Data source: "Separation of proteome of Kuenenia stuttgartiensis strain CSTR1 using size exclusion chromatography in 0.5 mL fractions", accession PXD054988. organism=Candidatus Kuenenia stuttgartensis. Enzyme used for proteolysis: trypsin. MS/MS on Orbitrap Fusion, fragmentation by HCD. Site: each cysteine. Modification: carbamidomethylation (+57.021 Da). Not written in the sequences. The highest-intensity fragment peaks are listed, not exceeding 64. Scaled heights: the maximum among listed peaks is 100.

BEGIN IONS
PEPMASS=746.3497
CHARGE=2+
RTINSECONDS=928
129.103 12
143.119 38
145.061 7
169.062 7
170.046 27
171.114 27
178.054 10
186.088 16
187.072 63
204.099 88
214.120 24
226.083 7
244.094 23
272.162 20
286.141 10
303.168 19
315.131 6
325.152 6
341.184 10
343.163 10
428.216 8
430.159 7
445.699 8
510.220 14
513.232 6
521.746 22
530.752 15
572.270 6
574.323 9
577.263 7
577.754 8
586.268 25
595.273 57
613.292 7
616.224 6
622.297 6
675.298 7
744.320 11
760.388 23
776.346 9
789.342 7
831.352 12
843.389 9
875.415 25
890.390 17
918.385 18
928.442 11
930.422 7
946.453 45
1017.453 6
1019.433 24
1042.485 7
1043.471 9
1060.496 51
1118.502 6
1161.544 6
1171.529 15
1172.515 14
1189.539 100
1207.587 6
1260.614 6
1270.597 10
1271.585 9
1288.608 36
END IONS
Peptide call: GLTSSKGEDANEVNA [0.99]
Chemical formula: C59H98N18O27
Theoretical neutral mass: 1490.6849 Da
Mass error: -0.0 ppm
Bonds covered: 9 of 14
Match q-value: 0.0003
Protein: Small ribosomal subunit protein uS3 (rpsC, Q1Q151)
Organism: Kuenenia stuttgartiensis
Measured neutral mass: 1490.685 Da
Fragment matches:
  204.099 y2 +NA
  303.168 y3 +V
  918.385 y9
  171.114 b2 +GL
  272.162 b3 +T
  574.323 b6 +SSK
  760.388 b8 +GE
  875.415 b9 +D
  946.453 b10 +A
  1060.496 b11 +N
  530.752 b11^2
  1189.539 b12 +E
  595.273 b12^2
  1288.608 b13 +V
  186.088 y2-H2O
  187.072 y2-NH3
  286.141 y3-NH3
  341.184 b4-H2O
  428.216 b5-H2O
  928.442 b10-H2O
  1042.485 b11-H2O
  1043.471 b11-NH3
  521.746 b11-H2O^2
  1171.529 b12-H2O
  1172.515 b12-NH3
  586.268 b12-H2O^2
  1270.597 b13-H2O
  1271.585 b13-NH3
  143.119 a2
  1161.544 a12
  1260.614 a13
  214.120 int. VN
  226.083 int. NE-H2O
  244.094 int. NE
  315.131 int. ANE
  325.152 int. NEV-H2O
  343.163 int. NEV
  430.159 int. EDAN